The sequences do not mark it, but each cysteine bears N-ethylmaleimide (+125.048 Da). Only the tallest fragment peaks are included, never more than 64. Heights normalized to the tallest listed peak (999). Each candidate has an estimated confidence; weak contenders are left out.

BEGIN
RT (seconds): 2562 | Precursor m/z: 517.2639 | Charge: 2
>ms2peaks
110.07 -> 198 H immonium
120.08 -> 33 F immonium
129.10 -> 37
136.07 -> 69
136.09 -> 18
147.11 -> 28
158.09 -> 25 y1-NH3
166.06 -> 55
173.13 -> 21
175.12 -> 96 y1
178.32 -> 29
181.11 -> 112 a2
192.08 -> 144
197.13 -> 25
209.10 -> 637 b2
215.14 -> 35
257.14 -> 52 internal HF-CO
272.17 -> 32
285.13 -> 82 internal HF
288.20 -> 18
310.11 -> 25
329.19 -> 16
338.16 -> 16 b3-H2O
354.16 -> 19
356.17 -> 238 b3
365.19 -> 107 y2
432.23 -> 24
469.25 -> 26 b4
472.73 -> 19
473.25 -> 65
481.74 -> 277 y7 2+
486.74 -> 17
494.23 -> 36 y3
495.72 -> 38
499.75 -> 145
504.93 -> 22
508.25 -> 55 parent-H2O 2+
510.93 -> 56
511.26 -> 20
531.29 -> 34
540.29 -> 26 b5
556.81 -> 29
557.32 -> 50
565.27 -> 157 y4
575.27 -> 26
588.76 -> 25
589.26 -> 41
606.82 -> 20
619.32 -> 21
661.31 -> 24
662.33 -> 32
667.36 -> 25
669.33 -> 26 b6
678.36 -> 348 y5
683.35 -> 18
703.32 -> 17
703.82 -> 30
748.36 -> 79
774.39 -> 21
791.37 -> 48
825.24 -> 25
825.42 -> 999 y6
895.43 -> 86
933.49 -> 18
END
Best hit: AHFLAEW[Trp->Kynurenin]R, probability 90%
Mods: oxidation to kynurenine on W7
Calculated mass: 1032.5141 Da
Intensity explained: 68%
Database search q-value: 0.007
Measured neutral mass: 1032.513 Da
Order not shown by the fragments: none

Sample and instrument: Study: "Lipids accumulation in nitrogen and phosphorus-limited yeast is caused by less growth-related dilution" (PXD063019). The study covers Yarrowia lipolytica and Rhodotorula toruloides. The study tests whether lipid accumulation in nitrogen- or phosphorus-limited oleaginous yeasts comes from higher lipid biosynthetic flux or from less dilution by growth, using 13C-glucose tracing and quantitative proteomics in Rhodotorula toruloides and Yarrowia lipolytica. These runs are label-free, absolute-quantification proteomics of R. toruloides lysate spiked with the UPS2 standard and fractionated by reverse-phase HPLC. Sample conditions: strain: IFO0880; material: cells; method: label-free data-dependent acquisition, Orbitrap Fusion Lumos. Digested with trypsin. Peptide fragmentation: HCD.